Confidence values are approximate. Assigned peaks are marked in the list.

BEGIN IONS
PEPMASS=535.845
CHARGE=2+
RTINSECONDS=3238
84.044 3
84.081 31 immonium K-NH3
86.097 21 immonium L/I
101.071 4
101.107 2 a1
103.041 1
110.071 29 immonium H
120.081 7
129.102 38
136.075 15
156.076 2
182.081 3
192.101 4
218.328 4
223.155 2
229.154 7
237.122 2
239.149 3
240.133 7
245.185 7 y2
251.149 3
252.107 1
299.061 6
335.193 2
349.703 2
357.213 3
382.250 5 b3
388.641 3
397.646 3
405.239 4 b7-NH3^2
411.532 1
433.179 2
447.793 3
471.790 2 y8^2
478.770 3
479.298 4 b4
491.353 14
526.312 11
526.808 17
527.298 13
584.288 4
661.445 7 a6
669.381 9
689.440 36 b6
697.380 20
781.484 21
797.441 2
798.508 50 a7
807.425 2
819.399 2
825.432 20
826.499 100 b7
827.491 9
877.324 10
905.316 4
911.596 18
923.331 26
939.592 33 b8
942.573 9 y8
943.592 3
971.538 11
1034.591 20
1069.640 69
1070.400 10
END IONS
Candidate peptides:
  KPRPPLHLL (confidence 95%)
Modifications: none
Matched intensity: 43%
Neutral mass: 1069.675 Da

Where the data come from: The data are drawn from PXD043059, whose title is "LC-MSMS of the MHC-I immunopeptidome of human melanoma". The biological source of the sample is Homo sapiens. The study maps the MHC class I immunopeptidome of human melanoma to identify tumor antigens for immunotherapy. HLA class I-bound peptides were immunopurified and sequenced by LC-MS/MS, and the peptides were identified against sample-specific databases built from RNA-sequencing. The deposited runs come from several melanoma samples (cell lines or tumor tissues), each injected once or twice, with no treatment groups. The workflow contained no protease digestion step. The spectra were recorded on orbitrap.